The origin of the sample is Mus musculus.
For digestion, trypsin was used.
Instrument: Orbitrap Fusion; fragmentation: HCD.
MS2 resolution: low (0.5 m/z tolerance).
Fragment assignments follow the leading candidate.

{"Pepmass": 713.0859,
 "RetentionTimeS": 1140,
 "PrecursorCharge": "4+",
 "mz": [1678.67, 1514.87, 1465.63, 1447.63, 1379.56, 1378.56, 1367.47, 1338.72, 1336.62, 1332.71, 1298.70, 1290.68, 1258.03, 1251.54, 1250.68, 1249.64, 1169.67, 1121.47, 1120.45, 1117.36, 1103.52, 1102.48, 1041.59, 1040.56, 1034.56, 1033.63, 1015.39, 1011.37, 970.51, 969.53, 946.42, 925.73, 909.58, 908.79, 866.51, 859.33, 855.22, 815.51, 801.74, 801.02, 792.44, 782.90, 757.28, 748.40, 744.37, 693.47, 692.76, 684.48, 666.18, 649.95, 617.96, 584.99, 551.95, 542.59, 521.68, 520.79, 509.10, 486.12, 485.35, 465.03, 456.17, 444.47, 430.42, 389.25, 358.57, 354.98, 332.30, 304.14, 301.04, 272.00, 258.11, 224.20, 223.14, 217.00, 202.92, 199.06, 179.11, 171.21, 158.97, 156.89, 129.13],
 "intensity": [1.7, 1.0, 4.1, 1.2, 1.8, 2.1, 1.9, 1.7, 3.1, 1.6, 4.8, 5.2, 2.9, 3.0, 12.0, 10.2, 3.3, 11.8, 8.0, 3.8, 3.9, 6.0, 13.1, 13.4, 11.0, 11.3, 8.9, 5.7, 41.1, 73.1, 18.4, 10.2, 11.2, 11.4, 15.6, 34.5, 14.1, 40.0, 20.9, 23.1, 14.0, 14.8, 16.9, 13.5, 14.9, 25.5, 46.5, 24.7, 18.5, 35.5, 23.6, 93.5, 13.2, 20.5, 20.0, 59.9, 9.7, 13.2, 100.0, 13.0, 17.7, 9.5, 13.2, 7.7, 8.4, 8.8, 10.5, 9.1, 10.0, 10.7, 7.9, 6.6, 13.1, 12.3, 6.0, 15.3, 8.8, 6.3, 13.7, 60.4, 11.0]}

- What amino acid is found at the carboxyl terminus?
  That is lysine (K).

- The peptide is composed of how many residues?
  28 amino acid residues.

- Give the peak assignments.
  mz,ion
332.30,y3 +QGK
684.48,y6 +PRV
969.53,y9 +PST
485.35,y9^2
1040.56,y10 +A
520.79,y10^2
584.99,y12^2 +GA
692.76,y14^2 +SE
757.28,y15^2 +E
801.02,y16^2 +S
908.79,y18^2 +SE
855.22,y25^3
158.97,b2 +GT
744.37,b7
859.33,b8 +D
430.42,b8^2
946.42,b9 +S
1120.45,b11 +SS
1249.64,b12 +E
1336.62,b13 +S
1465.63,b14 +E
129.13,y1-H2O
748.40,y15-H2O^2
1015.39,b10-H2O
1102.48,b11-H2O
1447.63,b14-H2O
1250.68,b25-H2O^2
970.51,y9 13C

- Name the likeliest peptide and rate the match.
  GTQRSDVDSSSESESEGAAPSTPRVQGK (high, 99%)